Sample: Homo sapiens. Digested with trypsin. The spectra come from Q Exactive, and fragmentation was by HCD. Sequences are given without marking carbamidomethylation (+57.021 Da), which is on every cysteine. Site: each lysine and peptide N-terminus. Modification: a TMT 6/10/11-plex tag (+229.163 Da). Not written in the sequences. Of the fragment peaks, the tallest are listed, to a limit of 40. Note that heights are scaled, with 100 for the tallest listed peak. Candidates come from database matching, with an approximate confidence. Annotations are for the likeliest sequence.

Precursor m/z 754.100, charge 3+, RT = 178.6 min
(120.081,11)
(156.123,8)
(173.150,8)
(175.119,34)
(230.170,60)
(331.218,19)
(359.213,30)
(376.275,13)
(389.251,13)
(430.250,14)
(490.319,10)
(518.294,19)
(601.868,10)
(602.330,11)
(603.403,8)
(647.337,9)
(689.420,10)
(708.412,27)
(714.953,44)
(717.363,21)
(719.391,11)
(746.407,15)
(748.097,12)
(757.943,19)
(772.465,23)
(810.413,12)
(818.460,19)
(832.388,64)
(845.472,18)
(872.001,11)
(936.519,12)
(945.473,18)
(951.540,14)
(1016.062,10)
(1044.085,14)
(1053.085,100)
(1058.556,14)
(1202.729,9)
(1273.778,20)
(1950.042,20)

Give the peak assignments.
y1 +R 175.119, y3 +LT 389.251, y4 +E 518.294, y5 +E 647.337, y6 +V 746.407, y7 +V 845.472, y8 +K 1202.729, y8++ 601.868, y10++ +LI 714.953, y11++ +D 772.465, y15++ 951.540, b1 +E 359.213, b2 +A 430.250, b4 +TA 602.330, b5 +D 717.363, b6 +D 832.388, b7 +L 945.473, b8 +I 1058.556, b9++ +K 708.412, b10++ +V 757.943, b12++ +VE 872.001, b13++ +E 936.519, a1 331.218, precursor-H2O+++ 748.097, cleaved tag 230.170

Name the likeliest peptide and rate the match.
{"EATADDLIKVVEELTR": "99%"}

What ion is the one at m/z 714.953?
Identity of m/z 714.953: y10++ - the last 10 residues (LIKVVEELTR), charge 2+.

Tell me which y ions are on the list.
y1, y3, y4, y5, y6, y7, y8, y10, y11 and y15.

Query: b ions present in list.
b1, b2, b4, b5, b6, b7, b8, b9, b10, b12 and b13.